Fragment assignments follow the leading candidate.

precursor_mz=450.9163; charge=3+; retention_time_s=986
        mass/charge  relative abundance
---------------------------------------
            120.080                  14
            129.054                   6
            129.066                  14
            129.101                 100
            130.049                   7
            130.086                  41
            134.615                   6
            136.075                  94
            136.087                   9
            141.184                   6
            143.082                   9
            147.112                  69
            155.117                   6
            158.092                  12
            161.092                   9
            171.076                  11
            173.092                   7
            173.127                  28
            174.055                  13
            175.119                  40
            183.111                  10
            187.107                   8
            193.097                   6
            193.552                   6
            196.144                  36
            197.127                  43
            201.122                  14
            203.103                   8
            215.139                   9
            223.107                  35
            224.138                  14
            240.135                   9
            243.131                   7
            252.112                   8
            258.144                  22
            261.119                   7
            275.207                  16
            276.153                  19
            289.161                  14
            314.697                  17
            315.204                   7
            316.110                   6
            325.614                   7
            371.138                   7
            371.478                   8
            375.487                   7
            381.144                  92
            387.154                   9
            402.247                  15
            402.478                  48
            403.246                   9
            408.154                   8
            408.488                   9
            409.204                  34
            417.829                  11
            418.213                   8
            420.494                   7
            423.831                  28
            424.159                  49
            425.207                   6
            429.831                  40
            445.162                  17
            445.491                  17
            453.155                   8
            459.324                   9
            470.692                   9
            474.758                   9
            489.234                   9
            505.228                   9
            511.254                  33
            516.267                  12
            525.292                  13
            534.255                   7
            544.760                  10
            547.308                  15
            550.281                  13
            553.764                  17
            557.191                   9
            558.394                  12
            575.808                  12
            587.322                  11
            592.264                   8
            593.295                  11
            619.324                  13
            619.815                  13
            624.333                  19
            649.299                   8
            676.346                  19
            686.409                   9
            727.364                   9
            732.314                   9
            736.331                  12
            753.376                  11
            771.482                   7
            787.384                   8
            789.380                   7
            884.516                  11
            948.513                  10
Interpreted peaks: 129.101 is y1-H2O, 147.112 is y1, 130.086 is y1-NH3, 173.127 is a2, 275.207 is y2, 201.122 is b2, 619.324 is y11^2, 575.808 is y10^2, 558.394 is y5, 587.322 is y11-CH4SO^2, 884.516 is y8-CH4SO, 183.111 is b2-H2O, 948.513 is y8, 459.324 is y4, 474.758 is y8^2
Top candidate: LSTTNEM[Oxidation]VAIKK [99%]
Theoretical neutral mass: 1349.7225 Da
Error: +3.4 ppm
Share of listed intensity explained: 22%
Bonds covered: 7 of 11
From protein: Glycogen synthase kinase-3 (gsk-3, Q9U2Q9)
Residues: 55-66
Order not fixed by the main ion series: N5-M7, A9-I10

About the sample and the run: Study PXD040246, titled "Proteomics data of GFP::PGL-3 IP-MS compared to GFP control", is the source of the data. The sample is from Caenorhabditis elegans. The sample: material: embryos; treatment: heat stress (26 °C); extract: GFP-Trap immunoprecipitation. Proteolytic enzyme: trypsin. Instrument: Orbitrap Exploris 480 (fragmentation by HCD).